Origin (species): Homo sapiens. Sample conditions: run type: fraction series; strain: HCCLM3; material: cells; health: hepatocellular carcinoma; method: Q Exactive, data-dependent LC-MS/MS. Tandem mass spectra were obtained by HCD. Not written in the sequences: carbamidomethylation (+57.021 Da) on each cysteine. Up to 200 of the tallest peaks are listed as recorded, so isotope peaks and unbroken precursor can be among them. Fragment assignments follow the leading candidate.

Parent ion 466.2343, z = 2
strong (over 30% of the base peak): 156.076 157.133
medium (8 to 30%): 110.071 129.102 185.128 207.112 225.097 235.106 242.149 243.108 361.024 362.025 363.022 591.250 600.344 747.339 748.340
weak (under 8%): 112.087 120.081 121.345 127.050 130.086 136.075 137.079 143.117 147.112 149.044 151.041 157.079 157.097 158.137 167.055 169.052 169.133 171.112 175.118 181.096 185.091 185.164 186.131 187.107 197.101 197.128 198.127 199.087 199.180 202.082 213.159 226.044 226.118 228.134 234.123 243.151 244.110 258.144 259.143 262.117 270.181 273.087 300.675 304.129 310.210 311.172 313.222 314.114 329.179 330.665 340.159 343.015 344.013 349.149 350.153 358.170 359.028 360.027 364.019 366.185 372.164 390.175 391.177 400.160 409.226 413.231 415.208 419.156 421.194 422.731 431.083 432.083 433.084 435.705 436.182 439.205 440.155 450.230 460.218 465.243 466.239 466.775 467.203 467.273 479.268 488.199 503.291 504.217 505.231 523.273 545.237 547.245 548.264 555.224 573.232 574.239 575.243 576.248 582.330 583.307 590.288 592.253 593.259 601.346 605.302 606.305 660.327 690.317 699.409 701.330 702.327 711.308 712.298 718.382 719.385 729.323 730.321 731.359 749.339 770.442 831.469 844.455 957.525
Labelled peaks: imm. H = 110.071, imm. F = 120.081, int GV-CO = 129.102, int LG-CO = 143.117, y1 = 156.076, y1 isotope = 157.079, int GV = 157.097, a2 = 157.133, a2 isotope = 158.137, int LG = 171.112, b2 = 185.128, b2 isotope = 186.131, int VS = 187.107, int SN = 202.082, int FS-CO = 207.112, y2-H2O = 225.097, int NF-CO = 234.123, int FS = 235.106, b3 = 242.149, y2 = 243.108, b3 isotope = 243.151, y2 isotope = 244.110, int NF = 262.117, int LGV = 270.181, int SNF = 349.149, int SNF isotope = 350.153, int GVSN = 358.170, y3-H2O = 372.164, y3 = 390.175, y3 isotope = 391.177, int SNFS = 436.182, y4 = 504.217, y5 = 591.250, y5 isotope = 592.253, y5 2nd isotope = 593.259, y6 = 690.317, y7-H2O = 729.323, y7 = 747.339, y7 isotope = 748.340, y7 2nd isotope = 749.339
Call: ALGVSNFSH (0.99)
Modified residues: none; Formula: C41H62N12O13; Calculated mass: 930.4559 Da; Precursor error: -2.0 ppm; Bonds covered: 7 of 8; Protein: Aldo-keto reductase family 1 member B10 (AKR1B10, O60218); Location: 156-164; Species: Homo sapiens; Residues the ladder does not order: A1-L2